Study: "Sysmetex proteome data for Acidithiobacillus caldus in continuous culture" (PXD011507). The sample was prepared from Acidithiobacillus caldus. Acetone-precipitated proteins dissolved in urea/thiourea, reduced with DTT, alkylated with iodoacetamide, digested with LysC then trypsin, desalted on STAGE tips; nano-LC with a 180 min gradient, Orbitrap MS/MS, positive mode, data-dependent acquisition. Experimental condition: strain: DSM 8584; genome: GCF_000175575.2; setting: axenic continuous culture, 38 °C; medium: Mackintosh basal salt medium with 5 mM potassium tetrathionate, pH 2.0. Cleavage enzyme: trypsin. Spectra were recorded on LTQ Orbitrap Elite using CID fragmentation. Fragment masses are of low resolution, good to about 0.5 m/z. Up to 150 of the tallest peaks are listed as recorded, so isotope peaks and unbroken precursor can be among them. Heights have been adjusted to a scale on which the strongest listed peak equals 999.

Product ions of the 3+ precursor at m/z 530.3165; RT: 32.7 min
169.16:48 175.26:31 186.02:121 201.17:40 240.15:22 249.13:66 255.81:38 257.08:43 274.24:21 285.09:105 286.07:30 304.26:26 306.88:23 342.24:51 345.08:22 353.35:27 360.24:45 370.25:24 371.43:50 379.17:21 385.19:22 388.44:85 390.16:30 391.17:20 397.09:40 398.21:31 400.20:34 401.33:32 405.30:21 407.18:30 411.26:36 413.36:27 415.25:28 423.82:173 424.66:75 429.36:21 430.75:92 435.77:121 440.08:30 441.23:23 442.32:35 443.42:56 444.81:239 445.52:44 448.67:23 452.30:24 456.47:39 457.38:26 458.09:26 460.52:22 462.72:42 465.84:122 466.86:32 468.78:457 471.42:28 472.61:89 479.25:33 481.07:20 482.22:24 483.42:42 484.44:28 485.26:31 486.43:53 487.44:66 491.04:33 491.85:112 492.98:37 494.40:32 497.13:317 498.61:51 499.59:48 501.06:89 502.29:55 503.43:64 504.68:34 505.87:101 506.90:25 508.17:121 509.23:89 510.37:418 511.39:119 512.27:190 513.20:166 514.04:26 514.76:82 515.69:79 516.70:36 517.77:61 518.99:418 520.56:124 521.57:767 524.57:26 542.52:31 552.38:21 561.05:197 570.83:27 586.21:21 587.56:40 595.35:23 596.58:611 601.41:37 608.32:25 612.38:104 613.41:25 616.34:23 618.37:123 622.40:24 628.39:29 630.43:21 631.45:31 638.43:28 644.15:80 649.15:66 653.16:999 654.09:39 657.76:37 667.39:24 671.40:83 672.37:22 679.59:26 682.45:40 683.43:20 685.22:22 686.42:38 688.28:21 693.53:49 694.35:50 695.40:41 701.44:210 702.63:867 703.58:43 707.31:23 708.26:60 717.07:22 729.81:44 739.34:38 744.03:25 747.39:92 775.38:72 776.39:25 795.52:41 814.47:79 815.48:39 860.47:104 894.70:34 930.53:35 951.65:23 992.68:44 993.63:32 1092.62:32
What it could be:
  GQVLAKPGSIKPHTR, probability 99%
Chemical formula: C70H121N23O19 | Precursor mass error: +4.3 ppm | Intensity explained: 37% | Bond coverage: 8 of 14 | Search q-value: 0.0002 | From protein: Elongation factor Tu (tuf, A0A1E7YQP0) | Location: 292-306 | Taxon: Acidithiobacillus caldus | Observed mass: 1587.928 Da
Identified fragments: y12(2+) (653.16) | y13(2+) (702.63) | y11(2+) (596.58) | y13(3+) (468.78) | y4 (510.37) | y9(2+) (497.13) | y10(2+) (561.05) | b2 (186.02) | y12(3+) (435.77) | y4 iso1 (511.39) | b3 (285.09) | b14(3+) (472.61) | b7 (694.35)